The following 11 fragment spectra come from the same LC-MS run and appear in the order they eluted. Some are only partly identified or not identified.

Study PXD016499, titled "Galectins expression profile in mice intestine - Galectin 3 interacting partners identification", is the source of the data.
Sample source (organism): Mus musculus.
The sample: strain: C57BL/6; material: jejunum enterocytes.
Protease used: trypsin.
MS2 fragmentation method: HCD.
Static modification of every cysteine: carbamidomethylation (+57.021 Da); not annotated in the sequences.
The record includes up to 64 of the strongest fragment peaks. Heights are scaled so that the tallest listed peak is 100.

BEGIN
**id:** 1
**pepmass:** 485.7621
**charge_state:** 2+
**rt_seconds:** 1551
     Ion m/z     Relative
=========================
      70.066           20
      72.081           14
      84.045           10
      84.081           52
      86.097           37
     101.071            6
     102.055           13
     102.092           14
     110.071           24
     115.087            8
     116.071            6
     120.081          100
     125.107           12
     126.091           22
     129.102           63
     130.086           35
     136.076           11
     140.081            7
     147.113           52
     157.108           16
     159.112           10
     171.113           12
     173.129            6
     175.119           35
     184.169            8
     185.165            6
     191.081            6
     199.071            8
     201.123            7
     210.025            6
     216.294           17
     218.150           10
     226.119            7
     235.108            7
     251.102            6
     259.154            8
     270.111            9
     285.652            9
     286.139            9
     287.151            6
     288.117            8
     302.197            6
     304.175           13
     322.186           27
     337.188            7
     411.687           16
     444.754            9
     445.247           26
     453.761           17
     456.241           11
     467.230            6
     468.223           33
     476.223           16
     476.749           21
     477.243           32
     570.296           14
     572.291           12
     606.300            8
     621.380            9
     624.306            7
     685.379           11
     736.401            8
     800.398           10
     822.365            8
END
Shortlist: not identified

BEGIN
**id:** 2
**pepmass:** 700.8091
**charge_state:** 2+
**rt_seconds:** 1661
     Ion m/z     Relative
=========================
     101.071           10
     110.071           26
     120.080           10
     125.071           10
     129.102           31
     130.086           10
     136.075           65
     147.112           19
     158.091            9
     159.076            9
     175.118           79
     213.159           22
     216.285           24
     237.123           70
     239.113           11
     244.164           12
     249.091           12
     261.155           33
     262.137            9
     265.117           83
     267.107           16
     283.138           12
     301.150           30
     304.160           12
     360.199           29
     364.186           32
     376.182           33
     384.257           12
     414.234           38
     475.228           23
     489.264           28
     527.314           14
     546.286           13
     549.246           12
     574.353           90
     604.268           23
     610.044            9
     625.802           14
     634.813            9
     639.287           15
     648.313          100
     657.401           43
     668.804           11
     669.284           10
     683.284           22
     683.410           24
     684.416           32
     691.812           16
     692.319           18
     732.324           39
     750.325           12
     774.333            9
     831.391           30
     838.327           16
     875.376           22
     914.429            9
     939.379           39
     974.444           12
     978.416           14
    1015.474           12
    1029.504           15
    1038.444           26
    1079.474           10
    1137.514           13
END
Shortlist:
1. TGYTM(ox)VQEN(deam)GQR - very high
Monoisotopic mass: 1399.6038 Da | Mass error: -0.1 ppm | Cleavages seen: 9 of 11 | Organism: Mus musculus
Peak labels: 175.118 -> y1 +R; 360.199 -> y3 +GQ; 475.228 -> y4 +N(deam); 604.268 -> y5 +E; 732.324 -> y6 +Q; 831.391 -> y7 +V; 978.416 -> y8 +M(ox); 1079.474 -> y9 +T; 159.076 -> b2 +TG; 669.284 -> b6; 158.091 -> y1-NH3; 914.429 -> y8-CH4SO; 1015.474 -> y9-CH4SO; 668.804 -> precursor-CH4SO++; 691.812 -> precursor-H2O++; 101.071 -> imm(Q); 136.075 -> imm(Y); 692.319 -> precursor-H2O++ M+1

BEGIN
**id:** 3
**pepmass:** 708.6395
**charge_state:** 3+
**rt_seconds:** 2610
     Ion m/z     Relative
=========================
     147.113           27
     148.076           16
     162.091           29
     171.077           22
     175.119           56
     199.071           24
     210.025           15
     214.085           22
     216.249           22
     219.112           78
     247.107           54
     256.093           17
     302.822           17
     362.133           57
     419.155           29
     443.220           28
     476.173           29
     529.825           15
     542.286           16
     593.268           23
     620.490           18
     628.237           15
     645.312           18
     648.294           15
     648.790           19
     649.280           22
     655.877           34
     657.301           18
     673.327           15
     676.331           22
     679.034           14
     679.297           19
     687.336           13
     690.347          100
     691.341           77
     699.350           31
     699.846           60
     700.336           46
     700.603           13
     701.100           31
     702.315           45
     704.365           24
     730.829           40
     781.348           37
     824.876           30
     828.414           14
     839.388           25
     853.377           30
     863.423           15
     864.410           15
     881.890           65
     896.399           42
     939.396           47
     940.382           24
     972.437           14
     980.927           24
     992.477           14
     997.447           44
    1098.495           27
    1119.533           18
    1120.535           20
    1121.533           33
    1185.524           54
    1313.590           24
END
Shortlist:
1. (+26)-YGDGGSTFQSTTGHCVHMR - high
Monoisotopic mass: 2122.8949 Da | Mass error: +0.8 ppm | Cleavages seen: 16 of 18 | Organism: Mus musculus
Peak labels: 175.119 -> y1 +R; 443.220 -> y3 +HM; 542.286 -> y4 +V; 702.315 -> y5 +C; 839.388 -> y6 +H; 896.399 -> y7 +G; 997.447 -> y8 +T; 1098.495 -> y9 +T; 1185.524 -> y10 +S; 593.268 -> y10++; 1313.590 -> y11 +Q; 657.301 -> y11++; 730.829 -> y12++ +F; 781.348 -> y13++ +T; 824.876 -> y14++ +S; 853.377 -> y15++ +G; 881.890 -> y16++ +G; 247.107 -> b2 +(+26)-YG; 362.133 -> b3 +D; 419.155 -> b4 +G; 476.173 -> b5 +G; 939.396 -> b9; 648.294 -> y11-H2O++; 648.790 -> y11-NH3++; 162.091 -> a1; 219.112 -> a2

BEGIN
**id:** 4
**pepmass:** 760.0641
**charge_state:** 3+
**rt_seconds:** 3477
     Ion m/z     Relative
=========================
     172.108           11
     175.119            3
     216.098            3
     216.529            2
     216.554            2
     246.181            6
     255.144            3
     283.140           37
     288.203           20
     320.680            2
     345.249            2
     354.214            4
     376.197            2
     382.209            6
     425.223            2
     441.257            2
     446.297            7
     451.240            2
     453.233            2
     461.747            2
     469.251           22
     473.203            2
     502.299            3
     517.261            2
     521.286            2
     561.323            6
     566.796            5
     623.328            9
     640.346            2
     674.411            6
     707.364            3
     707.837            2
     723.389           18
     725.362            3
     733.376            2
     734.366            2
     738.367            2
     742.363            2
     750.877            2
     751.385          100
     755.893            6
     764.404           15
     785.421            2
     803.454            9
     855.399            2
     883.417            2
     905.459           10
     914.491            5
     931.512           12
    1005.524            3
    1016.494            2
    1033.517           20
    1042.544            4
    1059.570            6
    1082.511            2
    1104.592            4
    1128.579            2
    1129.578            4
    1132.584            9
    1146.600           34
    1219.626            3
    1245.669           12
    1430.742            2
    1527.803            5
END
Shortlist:
1. (+26)-RGAGTPGQPGQVSQQELDTVVK - moderate
Peak labels: 246.181 -> y2 +VK; 345.249 -> y3 +V; 446.297 -> y4 +T; 561.323 -> y5 +D; 674.411 -> y6 +L; 803.454 -> y7 +E; 931.512 -> y8 +Q; 1059.570 -> y9 +Q; 1146.600 -> y10 +S; 1245.669 -> y11 +V; 1430.742 -> y13 +GQ; 1527.803 -> y14 +P; 764.404 -> y14++; 469.251 -> b5; 623.328 -> b7 +PG; 751.385 -> b8 +Q; 376.197 -> b8++; 905.459 -> b10 +PG; 453.233 -> b10++; 1033.517 -> b11 +Q; 517.261 -> b11++; 1132.584 -> b12 +V; 566.796 -> b12++; 1219.626 -> b13 +S; 738.367 -> b15++ +QQ; 914.491 -> y8-NH3; 1042.544 -> y9-NH3; 521.286 -> y9-H2O++; 1128.579 -> y10-H2O; 1129.578 -> y10-NH3; 707.364 -> y13-NH3++; 755.893 -> y14-NH3++; 451.240 -> b5-H2O; 733.376 -> b8-H2O; 1016.494 -> b11-NH3; 441.257 -> a5; 723.389 -> a8; 1005.524 -> a11; 1104.592 -> a12; 216.098 -> int SQ; 283.140 -> int PGQ; 382.209 -> int PGQV

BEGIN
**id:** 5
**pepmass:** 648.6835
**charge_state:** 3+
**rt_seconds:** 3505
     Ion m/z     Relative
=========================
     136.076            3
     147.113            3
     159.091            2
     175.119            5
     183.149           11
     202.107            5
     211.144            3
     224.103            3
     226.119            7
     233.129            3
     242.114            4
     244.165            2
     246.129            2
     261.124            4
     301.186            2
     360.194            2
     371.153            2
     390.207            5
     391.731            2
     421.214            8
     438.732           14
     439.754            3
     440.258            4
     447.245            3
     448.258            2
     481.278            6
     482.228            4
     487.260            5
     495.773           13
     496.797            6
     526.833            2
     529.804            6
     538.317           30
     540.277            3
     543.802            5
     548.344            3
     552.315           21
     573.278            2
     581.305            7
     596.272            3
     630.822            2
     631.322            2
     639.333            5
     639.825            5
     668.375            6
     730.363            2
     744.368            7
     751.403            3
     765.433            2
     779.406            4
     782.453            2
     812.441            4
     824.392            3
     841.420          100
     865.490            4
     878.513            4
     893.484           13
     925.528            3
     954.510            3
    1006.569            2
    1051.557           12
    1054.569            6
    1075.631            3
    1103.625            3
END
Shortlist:
1. (+26)-IDREKPQPIPYVYGSR - moderate
Peak labels: 175.119 -> y1 +R; 581.305 -> y5; 744.368 -> y6 +Y; 841.420 -> y7 +P; 421.214 -> y7++; 954.510 -> y8 +I; 1051.557 -> y9 +P; 540.277 -> b4; 668.375 -> b5 +K; 765.433 -> b6 +P; 893.484 -> b7 +Q; 447.245 -> b7++; 495.773 -> b8++ +P; 1103.625 -> b9 +I; 552.315 -> b9++; 824.392 -> y7-NH3; 438.732 -> b7-NH3++; 487.260 -> b8-NH3++; 543.802 -> b9-NH3++; 865.490 -> a7; 1075.631 -> a9; 183.149 -> int PI-CO; 211.144 -> int PI; 226.119 -> int PQ; 233.129 -> int PY-CO; 261.124 -> int PY; 360.194 -> int PYV; 136.076 -> imm(Y)

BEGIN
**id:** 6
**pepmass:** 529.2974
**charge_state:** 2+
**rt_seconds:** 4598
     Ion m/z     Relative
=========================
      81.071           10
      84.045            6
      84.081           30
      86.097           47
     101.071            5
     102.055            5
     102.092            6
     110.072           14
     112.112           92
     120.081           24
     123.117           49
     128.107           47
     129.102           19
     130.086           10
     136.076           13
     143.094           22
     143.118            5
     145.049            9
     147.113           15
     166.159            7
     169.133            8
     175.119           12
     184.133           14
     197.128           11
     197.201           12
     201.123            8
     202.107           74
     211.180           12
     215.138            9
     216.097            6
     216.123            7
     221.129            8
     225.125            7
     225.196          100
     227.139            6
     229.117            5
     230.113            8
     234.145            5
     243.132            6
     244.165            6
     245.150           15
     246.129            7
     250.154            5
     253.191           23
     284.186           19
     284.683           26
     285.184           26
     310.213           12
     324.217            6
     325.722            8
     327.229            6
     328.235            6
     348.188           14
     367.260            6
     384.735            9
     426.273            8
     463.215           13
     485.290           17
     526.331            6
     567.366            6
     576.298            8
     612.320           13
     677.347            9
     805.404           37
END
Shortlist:
1. (+26)-ILGATIDNSK - moderate
Peak labels: 147.113 -> y1 +K; 234.145 -> y2 +S; 348.188 -> y3 +N; 463.215 -> y4 +D; 576.298 -> y5 +I; 677.347 -> y6 +T; 805.404 -> y8 +GA; 253.191 -> b2 +(+26)-IL; 310.213 -> b3 +G; 129.102 -> y1-H2O; 130.086 -> y1-NH3; 112.112 -> a1; 225.196 -> a2; 230.113 -> int GAT; 84.081 -> imm(K-NH3); 86.097 -> imm(L/I)

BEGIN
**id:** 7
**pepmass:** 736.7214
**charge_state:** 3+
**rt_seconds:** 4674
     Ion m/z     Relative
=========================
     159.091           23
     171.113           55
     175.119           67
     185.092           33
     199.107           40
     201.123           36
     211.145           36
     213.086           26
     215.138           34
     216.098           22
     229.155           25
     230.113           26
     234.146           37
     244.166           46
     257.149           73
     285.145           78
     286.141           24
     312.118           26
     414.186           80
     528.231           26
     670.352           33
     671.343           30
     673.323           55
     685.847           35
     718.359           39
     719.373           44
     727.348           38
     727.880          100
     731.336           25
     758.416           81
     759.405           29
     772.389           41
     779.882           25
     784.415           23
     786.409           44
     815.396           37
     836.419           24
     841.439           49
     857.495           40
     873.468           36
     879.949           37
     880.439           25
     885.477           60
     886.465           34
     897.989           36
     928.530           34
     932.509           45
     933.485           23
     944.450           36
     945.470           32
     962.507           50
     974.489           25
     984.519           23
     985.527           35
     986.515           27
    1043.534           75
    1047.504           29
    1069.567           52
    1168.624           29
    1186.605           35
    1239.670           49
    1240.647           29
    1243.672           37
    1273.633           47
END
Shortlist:
1. (ac)-IEELNTQVAVHSEQIQISK - moderate
Peak labels: 234.146 -> y2 +SK; 932.509 -> y8; 1069.567 -> y9 +H; 1168.624 -> y10 +V; 1239.670 -> y11 +A; 784.415 -> y14++ +TQV; 841.439 -> y15++ +N; 897.989 -> y16++ +L; 962.507 -> y17++ +E; 285.145 -> b2 +(ac)-IE; 414.186 -> b3 +E; 257.149 -> a2

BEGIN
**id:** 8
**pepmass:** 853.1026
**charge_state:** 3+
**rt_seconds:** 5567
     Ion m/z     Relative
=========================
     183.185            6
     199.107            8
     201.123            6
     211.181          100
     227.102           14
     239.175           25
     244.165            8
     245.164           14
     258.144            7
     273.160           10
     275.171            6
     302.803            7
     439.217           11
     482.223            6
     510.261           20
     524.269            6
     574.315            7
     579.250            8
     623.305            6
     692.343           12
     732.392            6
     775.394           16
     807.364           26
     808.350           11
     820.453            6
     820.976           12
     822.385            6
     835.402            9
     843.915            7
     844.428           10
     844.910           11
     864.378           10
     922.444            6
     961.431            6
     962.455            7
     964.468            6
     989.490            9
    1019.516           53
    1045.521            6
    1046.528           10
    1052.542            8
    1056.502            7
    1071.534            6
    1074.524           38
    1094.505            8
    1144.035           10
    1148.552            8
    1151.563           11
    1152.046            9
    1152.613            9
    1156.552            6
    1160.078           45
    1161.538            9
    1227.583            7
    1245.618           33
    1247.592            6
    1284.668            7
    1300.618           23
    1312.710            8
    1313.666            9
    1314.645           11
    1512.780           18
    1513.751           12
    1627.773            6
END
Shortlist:
1. (+26)-VIPSQEHLDGPLPEPFSNGEIQK - very low
Peak labels: 275.171 -> y2 +QK; 574.315 -> y5 +GEI; 775.394 -> y7 +SN; 1019.516 -> y9 +PF; 510.261 -> y9++; 1148.552 -> y10 +E; 1245.618 -> y11 +P; 623.305 -> y11++; 1512.780 -> y14 +GPL; 1627.773 -> y15 +D; 1160.078 -> y21++; 239.175 -> b2 +(+26)-VI; 1045.521 -> b9; 1312.710 -> b12 +GPL; 258.144 -> y2-NH3; 1227.583 -> y11-H2O; 1151.563 -> y21-NH3++; 211.181 -> a2; 199.107 -> int PE-CO; 227.102 -> int PE; 579.250 -> int PSQEH

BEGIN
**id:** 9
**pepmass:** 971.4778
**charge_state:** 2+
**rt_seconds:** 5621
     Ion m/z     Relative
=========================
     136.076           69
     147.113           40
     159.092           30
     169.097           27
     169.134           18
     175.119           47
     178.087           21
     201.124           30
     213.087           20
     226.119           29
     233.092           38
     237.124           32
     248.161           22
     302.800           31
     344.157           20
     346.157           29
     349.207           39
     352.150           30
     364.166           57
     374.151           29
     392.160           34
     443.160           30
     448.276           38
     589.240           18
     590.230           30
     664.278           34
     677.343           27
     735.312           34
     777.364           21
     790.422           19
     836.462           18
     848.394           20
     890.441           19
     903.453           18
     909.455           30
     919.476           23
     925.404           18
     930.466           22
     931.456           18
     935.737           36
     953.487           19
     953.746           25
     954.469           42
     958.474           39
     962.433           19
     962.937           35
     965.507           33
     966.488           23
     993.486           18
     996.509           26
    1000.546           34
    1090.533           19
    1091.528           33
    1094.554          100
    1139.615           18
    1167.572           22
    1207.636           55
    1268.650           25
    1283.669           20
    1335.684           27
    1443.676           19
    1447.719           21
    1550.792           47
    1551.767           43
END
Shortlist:
1. (ac)-YWSQQIEESTTVVTTK - moderate
Peak labels: 147.113 -> y1 +K; 248.161 -> y2 +T; 349.207 -> y3 +T; 448.276 -> y4 +V; 836.462 -> y8; 965.507 -> y9 +E; 1094.554 -> y10 +E; 1207.636 -> y11 +I; 1335.684 -> y12 +Q; 1550.792 -> y14 +SQ; 392.160 -> b2 +(ac)-YW; 735.312 -> b5 +SQQ; 848.394 -> b6 +I; 374.151 -> b2-H2O; 589.240 -> b4-H2O; 590.230 -> b4-NH3; 178.087 -> a1; 364.166 -> a2; 344.157 -> int SQQ; 136.076 -> imm(Y); 159.092 -> imm(W)

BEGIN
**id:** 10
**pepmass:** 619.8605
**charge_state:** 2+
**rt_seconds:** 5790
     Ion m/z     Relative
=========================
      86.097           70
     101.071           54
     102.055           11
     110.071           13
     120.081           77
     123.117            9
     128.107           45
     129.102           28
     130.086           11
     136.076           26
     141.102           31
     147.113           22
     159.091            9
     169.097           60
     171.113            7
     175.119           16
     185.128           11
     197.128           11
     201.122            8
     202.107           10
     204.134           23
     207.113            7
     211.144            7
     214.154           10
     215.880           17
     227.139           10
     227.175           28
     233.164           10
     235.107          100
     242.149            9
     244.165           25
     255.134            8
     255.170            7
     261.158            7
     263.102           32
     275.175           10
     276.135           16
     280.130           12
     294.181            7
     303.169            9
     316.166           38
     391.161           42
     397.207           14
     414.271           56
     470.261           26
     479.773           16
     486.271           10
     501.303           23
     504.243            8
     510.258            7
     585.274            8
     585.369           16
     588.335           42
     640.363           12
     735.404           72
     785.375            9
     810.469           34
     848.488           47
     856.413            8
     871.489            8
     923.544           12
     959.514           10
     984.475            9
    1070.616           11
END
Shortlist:
1. (+26)-AAFIGIGLPEPK - high
Monoisotopic mass: 1237.7071 Da | Mass error: -0.5 ppm | Cleavages seen: 8 of 11 | Organism: Mus musculus
Peak labels: 147.113 -> y1 +K; 244.165 -> y2 +P; 470.261 -> y4 +PE; 640.363 -> y6 +GL; 810.469 -> y8 +GI; 923.544 -> y9 +I; 1070.616 -> y10 +F; 169.097 -> b2 +(+26)-AA; 316.166 -> b3 +F; 486.271 -> b5 +IG; 129.102 -> y1-H2O; 130.086 -> y1-NH3; 227.139 -> y2-NH3; 848.488 -> b9-H2O; 141.102 -> a2; 397.207 -> int GLPE; 86.097 -> imm(L/I); 102.055 -> imm(E); 120.081 -> imm(F)

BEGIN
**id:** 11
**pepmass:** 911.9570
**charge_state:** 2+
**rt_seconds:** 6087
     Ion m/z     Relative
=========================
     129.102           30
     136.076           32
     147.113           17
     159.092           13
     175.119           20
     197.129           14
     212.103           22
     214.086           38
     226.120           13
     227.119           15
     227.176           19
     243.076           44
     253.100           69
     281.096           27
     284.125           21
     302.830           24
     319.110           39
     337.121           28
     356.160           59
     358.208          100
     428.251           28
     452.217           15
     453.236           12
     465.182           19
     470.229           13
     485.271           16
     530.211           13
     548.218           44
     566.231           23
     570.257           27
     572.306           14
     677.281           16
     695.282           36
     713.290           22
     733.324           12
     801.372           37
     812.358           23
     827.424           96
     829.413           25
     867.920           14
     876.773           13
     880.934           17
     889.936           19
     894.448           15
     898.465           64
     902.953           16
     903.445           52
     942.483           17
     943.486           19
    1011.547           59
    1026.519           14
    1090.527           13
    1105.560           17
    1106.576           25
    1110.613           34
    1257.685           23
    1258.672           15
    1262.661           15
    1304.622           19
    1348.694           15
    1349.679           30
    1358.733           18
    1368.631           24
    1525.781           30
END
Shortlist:
1. (ac)-FM(ox)QTFVLAPEGSVPNK - high
Monoisotopic mass: 1821.8971 Da | Mass error: +1.3 ppm | Cleavages seen: 9 of 15 | Organism: Mus musculus
Peak labels: 147.113 -> y1 +K; 358.208 -> y3 +PN; 827.424 -> y8; 898.465 -> y9 +A; 1011.547 -> y10 +L; 1110.613 -> y11 +V; 1257.685 -> y12 +F; 1358.733 -> y13 +T; 337.121 -> b2 +(ac)-FM(ox); 465.182 -> b3 +Q; 566.231 -> b4 +T; 713.290 -> b5 +F; 812.358 -> b6 +V; 129.102 -> y1-H2O; 319.110 -> b2-H2O; 548.218 -> b4-H2O; 695.282 -> b5-H2O; 902.953 -> precursor-H2O++; 903.445 -> precursor-NH3++; 197.129 -> int VP; 212.103 -> int PN; 284.125 -> int PEG